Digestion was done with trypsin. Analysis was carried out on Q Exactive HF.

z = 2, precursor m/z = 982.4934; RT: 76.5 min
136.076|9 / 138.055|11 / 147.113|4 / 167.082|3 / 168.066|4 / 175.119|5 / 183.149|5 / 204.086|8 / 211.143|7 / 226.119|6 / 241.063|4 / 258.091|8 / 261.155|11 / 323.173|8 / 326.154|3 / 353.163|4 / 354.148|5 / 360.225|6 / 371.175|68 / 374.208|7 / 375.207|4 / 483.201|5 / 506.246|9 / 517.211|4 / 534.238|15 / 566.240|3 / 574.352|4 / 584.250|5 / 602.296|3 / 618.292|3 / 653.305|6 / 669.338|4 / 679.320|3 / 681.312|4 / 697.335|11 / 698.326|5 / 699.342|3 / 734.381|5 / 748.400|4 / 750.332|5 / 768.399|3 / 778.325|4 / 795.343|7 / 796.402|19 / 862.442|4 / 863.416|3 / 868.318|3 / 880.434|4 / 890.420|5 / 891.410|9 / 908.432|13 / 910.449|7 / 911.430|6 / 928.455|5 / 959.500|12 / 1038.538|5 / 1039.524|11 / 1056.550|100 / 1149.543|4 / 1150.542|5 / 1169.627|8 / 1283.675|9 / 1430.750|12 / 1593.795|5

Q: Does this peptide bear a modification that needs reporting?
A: Yes. To report: carbamidomethylation on C1 and carbamidomethylation on C11.

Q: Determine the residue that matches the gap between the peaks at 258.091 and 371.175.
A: Gap: 113.084 | Match: leucine or isoleucine (L/I) | Residue mass: 113.084

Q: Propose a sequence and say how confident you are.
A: C(cam)PLYFNLPPQC(cam)TLVNK, probability 0.99

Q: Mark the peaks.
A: y9 = 1056.550, b3 = 371.175, b4 = 534.238, b7 = 908.432, y8 = 959.500, y12 = 1430.750, y9-17 = 1039.524, y2 = 261.155, PPQC(cam)TL internal = 697.335, a4 = 506.246, imm(Y) = 136.076, y11 = 1283.675, b7-17 = 891.410, y10 = 1169.627, b2 = 258.091, PPQ internal = 323.173, PL internal = 211.143, PLY internal = 374.208, b6 = 795.343, PQ internal = 226.119, y3 = 360.225, y6 = 734.381, PPQC(cam)T internal = 584.250, y9-18 = 1038.538, PPQC(cam) internal = 483.201, y13 = 1593.795, PL-28 internal = 183.149, b7-18 = 890.420, b6-17 = 778.325, y1 = 147.113, PLYFNL internal = 748.400, b5 = 681.312, a7 = 880.434, y7 = 862.442, y5 = 574.352, b3-18 = 353.163

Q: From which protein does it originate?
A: Uncharacterized protein (DPMN_176532, A0A9D4E9N2), residues 1038 to 1053.

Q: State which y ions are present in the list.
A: y1, y2, y3, y5, y6, y7, y8, y9, y10, y11, y12 and y13.